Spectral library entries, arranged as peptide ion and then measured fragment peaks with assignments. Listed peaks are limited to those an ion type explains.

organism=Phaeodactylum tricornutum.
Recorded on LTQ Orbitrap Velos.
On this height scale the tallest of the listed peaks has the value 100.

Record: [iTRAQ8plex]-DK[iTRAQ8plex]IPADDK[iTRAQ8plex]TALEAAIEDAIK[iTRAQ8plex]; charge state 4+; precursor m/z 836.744
426.77 / 8 = b2^2
451.31 / 58 = y1
483.31 / 49 = b3^2
564.40 / 31 = y2
624.87 / 9 = b6^2
635.43 / 18 = y3
656.72 / 16 = b10^3
682.39 / 11 = b7^2
694.41 / 17 = b11^3
737.43 / 38 = b12^3
750.46 / 31 = y4
761.11 / 53 = b13^3
784.79 / 100 = b14^3
822.48 / 12 = b15^3
832.23 / 7 = prec-H2O^4
832.49 / 10 = prec-NH3^4
861.50 / 9 = y5-H2O
865.49 / 16 = b16^3
879.51 / 32 = y5
903.84 / 50 = b17^3
927.52 / 12 = b18^3
965.61 / 9 = b3
992.59 / 16 = y6
1063.63 / 9 = y7
1105.64 / 10 = b12^2
1141.15 / 10 = b13^2
1176.68 / 31 = b14^2
1190.16 / 14 = y17^2
1233.21 / 7 = b15^2
1390.77 / 10 = b18^2
Probability correct: 99%

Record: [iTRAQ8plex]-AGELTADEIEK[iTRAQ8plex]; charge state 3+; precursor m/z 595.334
102.05 / 19 = imm E
187.07 / 11 = GE internal
197.13 / 11 = LT-H2O internal
215.14 / 11 = LT internal
245.08 / 24 = DE internal
288.12 / 13 = TAD internal
305.21 / 13 = cleaved tag
316.11 / 7 = ADE internal
376.25 / 31 = b1
433.27 / 13 = b2
451.31 / 70 = y1
562.30 / 67 = b3
580.36 / 100 = y2
647.40 / 8 = a4
675.39 / 50 = b4
693.44 / 26 = y3
758.43 / 27 = b5-H2O
776.44 / 22 = b5
822.48 / 6 = y4
829.46 / 9 = b6-H2O
847.48 / 14 = b6
937.50 / 12 = y5
962.50 / 52 = b7
1063.54 / 6 = a8
1091.55 / 53 = b8
Probability correct: 99%